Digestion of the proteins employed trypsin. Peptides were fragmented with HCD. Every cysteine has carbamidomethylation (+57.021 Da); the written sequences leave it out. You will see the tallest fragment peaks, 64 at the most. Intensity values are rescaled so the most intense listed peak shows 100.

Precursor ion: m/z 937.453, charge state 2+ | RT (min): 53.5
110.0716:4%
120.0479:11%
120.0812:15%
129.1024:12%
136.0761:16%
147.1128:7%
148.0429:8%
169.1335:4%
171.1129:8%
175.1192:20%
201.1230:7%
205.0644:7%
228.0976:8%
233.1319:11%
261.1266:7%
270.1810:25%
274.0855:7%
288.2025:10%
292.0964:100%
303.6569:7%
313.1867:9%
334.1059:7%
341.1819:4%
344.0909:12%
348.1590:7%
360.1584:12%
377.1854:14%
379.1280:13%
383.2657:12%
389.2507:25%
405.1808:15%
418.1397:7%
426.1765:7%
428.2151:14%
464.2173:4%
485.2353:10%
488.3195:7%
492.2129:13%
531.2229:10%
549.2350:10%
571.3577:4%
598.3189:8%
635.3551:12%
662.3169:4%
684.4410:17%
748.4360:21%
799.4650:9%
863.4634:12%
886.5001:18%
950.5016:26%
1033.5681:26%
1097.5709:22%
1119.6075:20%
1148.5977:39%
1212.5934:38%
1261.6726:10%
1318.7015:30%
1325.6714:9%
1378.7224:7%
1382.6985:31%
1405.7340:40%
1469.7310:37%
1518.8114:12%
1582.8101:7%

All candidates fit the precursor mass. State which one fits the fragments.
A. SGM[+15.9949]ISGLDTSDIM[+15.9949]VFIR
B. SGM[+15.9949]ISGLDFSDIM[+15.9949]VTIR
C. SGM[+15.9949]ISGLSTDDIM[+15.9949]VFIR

Answer: B

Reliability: 99%
Assigned peaks: imm(F) at 120.0812 | internal GL at 171.1129 | y1 at 175.1192 | internal IS at 201.1230 | internal GM[+15.9949] at 205.0644 | b3-CH4SO at 228.0976 | internal M[+15.9949]I-CO at 233.1319 | internal M[+15.9949]I at 261.1266 | b3-H2O at 274.0855 | y2 at 288.2025 | b3 at 292.0964 | b4-CH4SO at 341.1819 | internal M[+15.9949]IS at 348.1590 | a4 at 377.1854 | y3 at 389.2507 | b4 at 405.1808 | b5-CH4SO at 428.2151 | a5 at 464.2173 | b6-CH4SO at 485.2353 | y4 at 488.3195 | b5 at 492.2129 | b6-H2O at 531.2229 | b6 at 549.2350 | y5-CH4SO at 571.3577 | b7-CH4SO at 598.3189 | y5 at 635.3551 | b7 at 662.3169 | y6-CH4SO at 684.4410 | y6 at 748.4360 | y7-CH4SO at 799.4650 | y7 at 863.4634 | y8-CH4SO at 886.5001 | y8 at 950.5016 | y9-CH4SO at 1033.5681 | y9 at 1097.5709 | y10-CH4SO at 1148.5977 | y10 at 1212.5934 | y11-CH4SO at 1261.6726 | y12-CH4SO at 1318.7015 | y11 at 1325.6714 | y12 at 1382.6985 | y13-CH4SO at 1405.7340 | y13 at 1469.7310 | y14-CH4SO at 1518.8114 | y14 at 1582.8101